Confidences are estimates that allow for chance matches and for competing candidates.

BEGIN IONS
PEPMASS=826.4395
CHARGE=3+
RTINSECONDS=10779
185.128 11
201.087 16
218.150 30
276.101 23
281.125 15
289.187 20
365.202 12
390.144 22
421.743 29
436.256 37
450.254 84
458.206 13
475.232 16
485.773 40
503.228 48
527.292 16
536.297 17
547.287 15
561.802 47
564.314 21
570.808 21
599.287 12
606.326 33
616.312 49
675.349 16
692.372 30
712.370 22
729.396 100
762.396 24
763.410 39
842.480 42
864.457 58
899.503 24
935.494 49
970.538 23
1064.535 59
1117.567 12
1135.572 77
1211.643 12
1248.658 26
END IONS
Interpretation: M[+15.9949]QNILIIGATSAIAEATAQQFAAK (99%)
Calculated mass: 2476.2996 Da; Precursor error: -1.2 ppm; Explained intensity: 72%; Bond coverage: 19 of 23; Protein's organism: Chlorobaculum tepidum; Stretches of unproven order: M1-Q2, T10-A12, A23-K24
Interpreted peaks:
- 218.150: y2
- 289.187: y3
- 436.256: y4
- 564.314: y5
- 692.372: y6
- 763.410: y7
- 864.457: y8
- 935.494: y9
- 1064.535: y10
- 1135.572: y11
- 1248.658: y12
- 276.101: b2
- 390.144: b3
- 503.228: b4
- 616.312: b5
- 729.396: b6
- 842.480: b7
- 899.503: b8
- 970.538: b9
- 547.287: y5-17
- 675.349: y6-17
- 1117.567: y11-18
- 599.287: b5-17
- 712.370: b6-17
- 1211.643: b12-18
- 475.232: a4
- 185.128: int AI
- 201.087: int AE

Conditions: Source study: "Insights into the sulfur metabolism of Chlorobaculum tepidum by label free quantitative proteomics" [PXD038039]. Sampled organism(s): Chlorobaculum tepidum TLS. The sample: material: whole cell lysate; time: 40 hours post incubation. Enzyme: trypsin. Fragmentation mode: HCD.